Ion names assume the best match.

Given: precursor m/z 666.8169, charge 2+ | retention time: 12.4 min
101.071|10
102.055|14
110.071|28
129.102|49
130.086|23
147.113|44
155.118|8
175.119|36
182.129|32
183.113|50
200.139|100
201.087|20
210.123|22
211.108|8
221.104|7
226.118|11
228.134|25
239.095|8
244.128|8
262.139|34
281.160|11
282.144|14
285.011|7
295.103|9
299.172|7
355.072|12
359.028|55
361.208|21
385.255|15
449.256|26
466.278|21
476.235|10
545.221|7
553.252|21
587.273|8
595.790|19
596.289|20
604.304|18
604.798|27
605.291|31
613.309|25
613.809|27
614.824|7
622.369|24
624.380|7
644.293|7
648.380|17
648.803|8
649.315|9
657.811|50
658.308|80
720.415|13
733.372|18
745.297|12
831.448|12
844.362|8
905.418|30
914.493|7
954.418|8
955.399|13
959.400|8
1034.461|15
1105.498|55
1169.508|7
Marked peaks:
101.071	a1+
102.055	E immonium
129.102	y1-H2O+
130.086	y1-NH3+
147.113	y1+
200.139	a2+
201.087	AE internal
210.123	b2-H2O+
211.108	b2-NH3+
228.134	b2+
244.128	y2-H2O+
262.139	y2+
281.160	b3-H2O+
282.144	b3-NH3+
299.172	b3+
361.208	y3+
476.235	y4+
553.252	y10++
657.811	parent-H2O++
658.308	parent-NH3++
733.372	y6+
905.418	y8+
954.418	b9-H2O+
955.399	b9-NH3+
1034.461	y9+
1105.498	y10+
Likeliest peptide: QVAEGDKEDVDK - very strong
PTMs: none; Calculated mass: 1331.6205 Da; Precursor error: -0.9 ppm; Backbone bonds with an ion: 8 of 11; Protein match: Aldehyde dehydrogenase, mitochondrial (ALDH2, P05091); Location: 67-78; Organism: Homo sapiens; Measured neutral mass: 1331.619 Da; Order not shown by the fragments: Q1-V2, G5-D6, K7-E8

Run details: The sample comes from Homo sapiens. Conditions of this sample: run type: fraction series; strain: MHCC97H; material: cells; health: hepatocellular carcinoma; method: Q Exactive, data-dependent LC-MS/MS. Frag. method: HCD.